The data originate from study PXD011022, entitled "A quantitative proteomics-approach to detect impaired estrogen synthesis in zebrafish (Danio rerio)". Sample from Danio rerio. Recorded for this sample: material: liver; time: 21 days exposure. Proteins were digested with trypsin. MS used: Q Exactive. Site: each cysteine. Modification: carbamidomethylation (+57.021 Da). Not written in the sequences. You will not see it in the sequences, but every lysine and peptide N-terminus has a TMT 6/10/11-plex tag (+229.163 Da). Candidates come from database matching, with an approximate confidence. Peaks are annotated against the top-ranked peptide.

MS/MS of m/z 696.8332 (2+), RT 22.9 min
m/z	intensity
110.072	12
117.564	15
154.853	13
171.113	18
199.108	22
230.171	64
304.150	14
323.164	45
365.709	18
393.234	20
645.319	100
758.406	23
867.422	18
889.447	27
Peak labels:
304.15,y3
393.23,b1
645.32,b3
758.41,b4
889.45,b5
171.11,PT-CO internal
199.11,PT internal
110.07,immonium H
230.17,tag ion
Peptide matches:
- YHDIMAEPTS | near certain
Mods: only the fixed ones; Calculated mass: 1391.6594 Da; Error: -5.4 ppm; Bond coverage: 5 of 9; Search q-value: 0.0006; Protein: Alcohol dehydrogenase 8a (adh8a, Q6P0S5); Position in protein: 120-129; Observed mass: 1391.652 Da; Peptide ends: one end was not made by the enzyme; Order not shown by the fragments: H2-D3, A6-E7, P8-S10